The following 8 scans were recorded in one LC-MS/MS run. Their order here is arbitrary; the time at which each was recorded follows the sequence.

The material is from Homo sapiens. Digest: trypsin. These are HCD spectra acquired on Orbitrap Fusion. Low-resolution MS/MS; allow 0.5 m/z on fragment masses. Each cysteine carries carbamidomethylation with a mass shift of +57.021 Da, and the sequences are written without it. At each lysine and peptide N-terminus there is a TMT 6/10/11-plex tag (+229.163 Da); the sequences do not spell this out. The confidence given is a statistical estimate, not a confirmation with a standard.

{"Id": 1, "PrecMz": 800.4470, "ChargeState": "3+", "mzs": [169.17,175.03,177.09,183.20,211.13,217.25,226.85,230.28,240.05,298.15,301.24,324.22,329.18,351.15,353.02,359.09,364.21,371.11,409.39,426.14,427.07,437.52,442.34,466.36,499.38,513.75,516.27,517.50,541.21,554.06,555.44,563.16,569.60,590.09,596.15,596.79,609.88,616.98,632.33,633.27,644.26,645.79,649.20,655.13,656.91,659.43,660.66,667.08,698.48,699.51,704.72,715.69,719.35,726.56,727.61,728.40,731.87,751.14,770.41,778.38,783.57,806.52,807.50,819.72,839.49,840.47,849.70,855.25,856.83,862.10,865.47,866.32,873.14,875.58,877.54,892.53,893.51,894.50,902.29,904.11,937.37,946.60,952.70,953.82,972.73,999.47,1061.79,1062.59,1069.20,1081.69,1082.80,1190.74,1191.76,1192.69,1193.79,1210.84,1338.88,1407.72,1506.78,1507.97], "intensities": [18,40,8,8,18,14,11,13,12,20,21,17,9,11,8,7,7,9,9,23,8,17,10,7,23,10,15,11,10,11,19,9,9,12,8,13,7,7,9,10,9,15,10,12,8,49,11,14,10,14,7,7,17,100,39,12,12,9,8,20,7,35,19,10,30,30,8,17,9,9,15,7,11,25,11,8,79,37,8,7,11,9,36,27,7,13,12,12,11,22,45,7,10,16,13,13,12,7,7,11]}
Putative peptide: VLGCFSPAEQELLPLLLDR, 0.99
Ions assigned:
y1+ 175.03
a1+ 301.24
b1+ 329.18
b2+ 442.34
b3+ 499.38
y4+ 516.27
b4+ 659.43
y6+ 726.56
y6+ isotope 727.61
b5+ 806.52
b5+ isotope 807.50
y7+ 839.49
a6+ 865.47
b6-H2O+ 875.58
b6+ 893.51
b6+ isotope 894.50
y8+ 952.70
y8+ isotope 953.82
y9+ 1081.69
b9+ 1190.74
y10-H2O+ 1191.76
y10-NH3+ 1192.69
y10-NH3+ isotope 1193.79
y11+ 1338.88
y13+ 1506.78
RT (min): 162.8

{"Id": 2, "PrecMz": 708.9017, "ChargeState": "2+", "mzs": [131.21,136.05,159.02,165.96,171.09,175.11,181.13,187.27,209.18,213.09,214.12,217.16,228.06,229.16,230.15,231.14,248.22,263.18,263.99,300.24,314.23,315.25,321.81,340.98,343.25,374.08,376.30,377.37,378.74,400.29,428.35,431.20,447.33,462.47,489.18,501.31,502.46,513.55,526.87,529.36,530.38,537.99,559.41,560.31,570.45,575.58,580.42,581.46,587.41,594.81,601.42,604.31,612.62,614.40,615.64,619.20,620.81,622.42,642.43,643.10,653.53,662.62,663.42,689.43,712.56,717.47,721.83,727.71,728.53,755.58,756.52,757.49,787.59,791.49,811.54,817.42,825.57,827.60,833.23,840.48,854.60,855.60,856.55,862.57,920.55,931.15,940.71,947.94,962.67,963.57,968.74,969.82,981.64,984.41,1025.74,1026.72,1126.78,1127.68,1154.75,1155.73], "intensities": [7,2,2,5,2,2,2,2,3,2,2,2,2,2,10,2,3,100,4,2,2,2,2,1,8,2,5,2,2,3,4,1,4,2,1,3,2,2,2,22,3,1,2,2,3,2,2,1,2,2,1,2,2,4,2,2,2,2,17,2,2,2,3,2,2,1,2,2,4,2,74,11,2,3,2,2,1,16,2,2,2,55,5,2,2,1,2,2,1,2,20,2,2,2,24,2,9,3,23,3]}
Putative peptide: LGEINVIGEPF, 0.99
Ions assigned:
y2+ 263.18
a1+ 315.25
b1+ 343.25
b2+ 400.29
a3+ 501.31
b3+ 529.36
b3+ isotope 530.38
a4+ 614.40
b4+ 642.43
a5+ 728.53
b5+ 756.52
b5+ isotope 757.49
a6+ 827.60
b6+ 855.60
b6+ isotope 856.55
a7+ 940.71
b7+ 968.74
b7+ isotope 969.82
b8+ 1025.74
b8+ isotope 1026.72
a9+ 1126.78
b9+ 1154.75
b9+ isotope 1155.73
RT (min): 133.1

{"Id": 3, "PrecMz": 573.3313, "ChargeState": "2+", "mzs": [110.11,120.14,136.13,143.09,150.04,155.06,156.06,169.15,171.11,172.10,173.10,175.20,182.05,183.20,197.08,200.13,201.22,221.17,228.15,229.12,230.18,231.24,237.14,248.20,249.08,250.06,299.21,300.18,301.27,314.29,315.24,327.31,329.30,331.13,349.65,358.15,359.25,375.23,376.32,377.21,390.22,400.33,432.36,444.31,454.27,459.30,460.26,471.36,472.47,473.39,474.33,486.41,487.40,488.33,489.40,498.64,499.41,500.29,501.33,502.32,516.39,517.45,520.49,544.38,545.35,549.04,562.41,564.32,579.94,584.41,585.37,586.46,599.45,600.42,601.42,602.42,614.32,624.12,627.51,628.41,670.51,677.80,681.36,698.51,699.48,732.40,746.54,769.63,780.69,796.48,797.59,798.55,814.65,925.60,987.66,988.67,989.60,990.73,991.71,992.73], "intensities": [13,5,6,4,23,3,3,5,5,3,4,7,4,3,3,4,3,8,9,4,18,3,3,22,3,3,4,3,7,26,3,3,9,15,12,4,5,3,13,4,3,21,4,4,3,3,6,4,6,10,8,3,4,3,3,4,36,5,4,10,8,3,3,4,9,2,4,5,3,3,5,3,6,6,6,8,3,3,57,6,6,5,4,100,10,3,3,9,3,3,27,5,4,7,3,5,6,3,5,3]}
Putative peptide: VAVQAVQAM, 0.99
Ions assigned:
y1+ 150.04
y2+ 221.17
a1+ 301.27
b1+ 329.30
y3-H2O+ 331.13
b2+ 400.33
a3+ 471.36
b3+ 499.41
b3+ isotope 500.29
y5-NH3+ 502.32
b4+ 627.51
b4+ isotope 628.41
b5+ 698.51
b5+ isotope 699.48
y7+ 746.54
b6+ 797.59
b6+ isotope 798.55
b7+ 925.60
RT (min): 65.9

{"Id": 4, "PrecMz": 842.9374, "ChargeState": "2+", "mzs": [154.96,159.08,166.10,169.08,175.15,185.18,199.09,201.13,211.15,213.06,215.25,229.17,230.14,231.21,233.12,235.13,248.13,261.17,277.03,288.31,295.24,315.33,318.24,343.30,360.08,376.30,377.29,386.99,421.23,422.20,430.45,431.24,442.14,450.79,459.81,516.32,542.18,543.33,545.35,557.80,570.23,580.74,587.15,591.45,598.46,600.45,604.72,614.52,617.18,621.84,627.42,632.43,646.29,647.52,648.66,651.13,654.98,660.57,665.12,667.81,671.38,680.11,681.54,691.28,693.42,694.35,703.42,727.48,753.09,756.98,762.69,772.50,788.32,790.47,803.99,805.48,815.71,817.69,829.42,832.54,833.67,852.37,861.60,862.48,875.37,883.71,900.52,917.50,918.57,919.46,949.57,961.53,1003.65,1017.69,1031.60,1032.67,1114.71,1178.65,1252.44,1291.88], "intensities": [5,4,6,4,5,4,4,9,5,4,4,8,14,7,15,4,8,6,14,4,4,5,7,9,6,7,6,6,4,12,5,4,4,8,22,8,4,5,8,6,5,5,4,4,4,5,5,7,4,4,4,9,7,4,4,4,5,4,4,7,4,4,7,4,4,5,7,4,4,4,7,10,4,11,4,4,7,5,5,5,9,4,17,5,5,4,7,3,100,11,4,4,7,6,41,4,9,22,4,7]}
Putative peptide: ISDTGSAGLM[Oxidation]LVEF, 0.99
Ions assigned:
y1+ 166.10
y2+ 295.24
a1+ 315.33
b1+ 343.30
y3-H2O+ 376.30
b2+ 430.45
b3+ 545.35
b5+ 703.42
b6-H2O+ 772.50
b6+ 790.47
b7+ 861.60
b7+ isotope 862.48
b8-H2O+ 900.52
b8+ 918.57
b8+ isotope 919.46
a9+ 1003.65
b9+ 1031.60
b9+ isotope 1032.67
b10+ 1178.65
RT (min): 127.3

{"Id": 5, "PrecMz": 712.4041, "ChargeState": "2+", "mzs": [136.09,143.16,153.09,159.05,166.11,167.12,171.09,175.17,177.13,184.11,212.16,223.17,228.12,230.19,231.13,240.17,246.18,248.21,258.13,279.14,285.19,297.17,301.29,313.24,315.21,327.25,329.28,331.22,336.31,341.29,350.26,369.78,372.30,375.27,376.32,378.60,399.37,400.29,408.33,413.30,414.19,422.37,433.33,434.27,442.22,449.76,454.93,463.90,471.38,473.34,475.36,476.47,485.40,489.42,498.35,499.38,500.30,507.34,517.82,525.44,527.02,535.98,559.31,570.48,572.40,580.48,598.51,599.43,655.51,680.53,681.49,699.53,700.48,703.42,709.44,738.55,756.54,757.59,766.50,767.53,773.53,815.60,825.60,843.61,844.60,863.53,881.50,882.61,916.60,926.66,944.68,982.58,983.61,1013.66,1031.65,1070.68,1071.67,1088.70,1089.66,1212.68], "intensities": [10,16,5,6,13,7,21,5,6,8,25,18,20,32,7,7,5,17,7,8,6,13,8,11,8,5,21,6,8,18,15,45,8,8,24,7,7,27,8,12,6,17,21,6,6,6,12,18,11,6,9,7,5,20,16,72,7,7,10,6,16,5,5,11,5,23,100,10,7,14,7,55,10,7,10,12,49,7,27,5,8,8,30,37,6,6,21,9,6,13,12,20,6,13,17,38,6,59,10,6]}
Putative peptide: VAVVTGSTSGIGF, 0.99
Ions assigned:
y1+ 166.11
y2+ 223.17
a1+ 301.29
b1+ 329.28
y3+ 336.31
a2+ 372.30
y4-H2O+ 375.27
b2+ 400.29
a3+ 471.38
b3+ 499.38
b3+ isotope 500.30
a4+ 570.48
b4-H2O+ 580.48
b4+ 598.51
b4+ isotope 599.43
b5+ 699.53
b5+ isotope 700.48
prec-H2O++ 703.42
b6-H2O+ 738.55
b6+ 756.54
b6+ isotope 757.59
a7+ 815.60
b7-H2O+ 825.60
b7+ 843.61
b7+ isotope 844.60
a8+ 916.60
b8-H2O+ 926.66
b8+ 944.68
b9-H2O+ 1013.66
b9+ 1031.65
b10-H2O+ 1070.68
b10-H2O+ isotope 1071.67
b10+ 1088.70
b10+ isotope 1089.66
RT (min): 99.5

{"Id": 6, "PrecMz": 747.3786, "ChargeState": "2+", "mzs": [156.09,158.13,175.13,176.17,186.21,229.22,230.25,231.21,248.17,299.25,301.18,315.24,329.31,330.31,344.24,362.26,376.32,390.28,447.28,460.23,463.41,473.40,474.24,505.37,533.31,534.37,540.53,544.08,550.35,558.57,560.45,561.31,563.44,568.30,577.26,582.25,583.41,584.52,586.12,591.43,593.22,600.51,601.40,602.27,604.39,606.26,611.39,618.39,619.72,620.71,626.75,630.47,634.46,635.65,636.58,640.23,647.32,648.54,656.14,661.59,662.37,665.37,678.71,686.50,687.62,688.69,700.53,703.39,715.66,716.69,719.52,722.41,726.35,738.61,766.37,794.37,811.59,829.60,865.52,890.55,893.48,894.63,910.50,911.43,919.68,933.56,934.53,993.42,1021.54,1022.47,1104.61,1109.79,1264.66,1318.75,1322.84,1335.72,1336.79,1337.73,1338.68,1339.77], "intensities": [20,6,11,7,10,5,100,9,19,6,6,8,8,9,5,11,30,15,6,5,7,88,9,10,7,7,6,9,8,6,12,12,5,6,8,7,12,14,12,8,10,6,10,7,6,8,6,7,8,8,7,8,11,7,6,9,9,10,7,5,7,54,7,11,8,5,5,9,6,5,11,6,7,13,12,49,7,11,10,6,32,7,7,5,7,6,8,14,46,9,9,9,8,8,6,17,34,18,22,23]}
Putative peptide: CCDEVQPK, 0.99
Ions assigned:
a1+ 362.26
y1+ 376.32
b1+ 390.28
y2+ 473.40
y2+ isotope 474.24
b2-NH3+ 533.31
b2+ 550.35
y3-H2O+ 583.41
y3-NH3+ 584.52
y3+ 601.40
b3-H2O+ 647.32
b3+ 665.37
y4+ 700.53
prec-H2O++ 738.61
a4+ 766.37
b4+ 794.37
y5-H2O+ 811.59
y5+ 829.60
b5+ 893.48
b5+ isotope 894.63
b6+ 1021.54
b6+ isotope 1022.47
y7+ 1104.61
RT (min): 16.9

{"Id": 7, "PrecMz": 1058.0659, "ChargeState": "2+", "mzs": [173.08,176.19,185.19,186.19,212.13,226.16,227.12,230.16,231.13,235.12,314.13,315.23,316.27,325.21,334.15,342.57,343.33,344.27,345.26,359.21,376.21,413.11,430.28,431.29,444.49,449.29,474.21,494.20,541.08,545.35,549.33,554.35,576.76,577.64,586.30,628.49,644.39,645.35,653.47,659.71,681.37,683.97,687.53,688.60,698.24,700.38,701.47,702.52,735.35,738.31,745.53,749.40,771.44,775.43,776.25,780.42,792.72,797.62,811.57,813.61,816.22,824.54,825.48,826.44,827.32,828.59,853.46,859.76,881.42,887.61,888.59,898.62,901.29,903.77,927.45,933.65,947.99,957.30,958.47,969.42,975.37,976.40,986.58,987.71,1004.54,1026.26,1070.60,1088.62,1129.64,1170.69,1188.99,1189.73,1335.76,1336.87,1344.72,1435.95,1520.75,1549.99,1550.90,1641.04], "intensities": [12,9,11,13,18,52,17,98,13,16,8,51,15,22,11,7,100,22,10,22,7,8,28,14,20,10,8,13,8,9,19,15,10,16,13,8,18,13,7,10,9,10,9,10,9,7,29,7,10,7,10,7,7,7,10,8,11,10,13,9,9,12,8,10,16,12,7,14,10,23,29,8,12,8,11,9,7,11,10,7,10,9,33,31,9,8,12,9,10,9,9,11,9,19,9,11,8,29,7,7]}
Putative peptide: IPNFWVTTFVNHPQVS, 0.99
Ions assigned:
a1+ 315.23
b1+ 343.33
y4-NH3+ 413.11
y4+ 430.28
y5-H2O+ 549.33
b3+ 554.35
y6+ 681.37
b4+ 701.47
b4+ isotope 702.52
y7+ 780.42
b5+ 887.61
y8+ 927.45
b6+ 986.58
b7-NH3+ 1070.60
y10+ 1129.64
b8-H2O+ 1170.69
b9+ 1335.76
RT (min): 131.4

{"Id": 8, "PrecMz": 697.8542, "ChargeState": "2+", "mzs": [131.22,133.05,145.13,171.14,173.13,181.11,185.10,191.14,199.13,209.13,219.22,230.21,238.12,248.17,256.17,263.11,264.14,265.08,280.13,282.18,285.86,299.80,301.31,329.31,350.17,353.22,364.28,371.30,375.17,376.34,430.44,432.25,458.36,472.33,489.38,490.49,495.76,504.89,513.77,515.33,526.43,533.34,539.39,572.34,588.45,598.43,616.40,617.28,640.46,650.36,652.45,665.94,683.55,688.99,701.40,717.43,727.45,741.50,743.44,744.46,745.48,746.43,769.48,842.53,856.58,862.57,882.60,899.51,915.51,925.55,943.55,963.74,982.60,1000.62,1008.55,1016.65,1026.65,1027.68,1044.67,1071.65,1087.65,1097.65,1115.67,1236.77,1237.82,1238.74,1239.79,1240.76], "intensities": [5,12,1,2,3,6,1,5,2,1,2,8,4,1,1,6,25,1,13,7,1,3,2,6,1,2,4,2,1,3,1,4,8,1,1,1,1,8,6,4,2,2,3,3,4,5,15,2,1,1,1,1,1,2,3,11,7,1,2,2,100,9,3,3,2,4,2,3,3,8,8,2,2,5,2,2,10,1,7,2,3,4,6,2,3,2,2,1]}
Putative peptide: VEGTEPTTAFN, 0.99
Ions assigned:
y1+ 133.05
y2-NH3+ 263.11
y2+ 280.13
a1+ 301.31
b1+ 329.31
b2+ 458.36
b3+ 515.33
a4+ 588.45
b4-H2O+ 598.43
b4+ 616.40
b4+ isotope 617.28
a5+ 717.43
b5-H2O+ 727.45
b5+ 745.48
b5+ isotope 746.43
b6+ 842.53
b7-H2O+ 925.55
b7+ 943.55
a8+ 1016.65
b8-H2O+ 1026.65
b8-H2O+ isotope 1027.68
b8+ 1044.67
a9+ 1087.65
b9-H2O+ 1097.65
b9+ 1115.67
RT (min): 54.7